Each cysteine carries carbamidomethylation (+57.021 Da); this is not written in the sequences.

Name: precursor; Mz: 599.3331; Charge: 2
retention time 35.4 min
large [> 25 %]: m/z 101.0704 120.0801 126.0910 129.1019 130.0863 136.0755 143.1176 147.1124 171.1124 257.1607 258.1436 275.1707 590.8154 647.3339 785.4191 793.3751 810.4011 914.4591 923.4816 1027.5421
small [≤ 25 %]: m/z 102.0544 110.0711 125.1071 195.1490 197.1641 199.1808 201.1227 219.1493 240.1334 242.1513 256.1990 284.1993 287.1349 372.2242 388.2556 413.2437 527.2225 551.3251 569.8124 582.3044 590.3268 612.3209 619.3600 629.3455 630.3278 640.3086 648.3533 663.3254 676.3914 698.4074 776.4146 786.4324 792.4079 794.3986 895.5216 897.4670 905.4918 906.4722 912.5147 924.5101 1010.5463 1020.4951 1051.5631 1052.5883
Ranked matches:
* (+42.01)-KLESFYIQK (confidence 0.99)
Monoisotopic mass: 1196.6441 Da; Bonds covered: 7 of 8; Source protein: Beta-hexosaminidase subunit beta (HEXB, P07686); Observed mass: 1196.652 Da; Residues the ladder does not order: S4-F5
Peak annotations:
m/z 590.8154: precursor-NH3^2+
m/z 147.1124: y1
m/z 914.4591: y7
m/z 275.1707: y2
m/z 258.1436: y2-NH3
m/z 810.4011: b6
m/z 1027.5421: y8
m/z 171.1124: b1
m/z 129.1019: y1-H2O
m/z 136.0755: Imm-Y
m/z 101.0704: Imm-Q
m/z 257.1607: y2-H2O
m/z 120.0801: Imm-F
m/z 130.0863: y1-NH3
m/z 143.1176: a1
m/z 793.3751: b6-NH3
m/z 785.4191: y6
m/z 923.4816: b7
m/z 647.3339: b5
m/z 256.1990: a2
m/z 388.2556: y3
m/z 102.0544: Imm-E
m/z 413.2437: b3
m/z 590.3268: precursor-H2O^2+
m/z 551.3251: y4
m/z 242.1513: internal IQ
m/z 284.1993: b2
m/z 906.4722: b7-NH3

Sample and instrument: Taxonomy: Homo sapiens. Enzyme: trypsin. Ion dissociation was performed by HCD.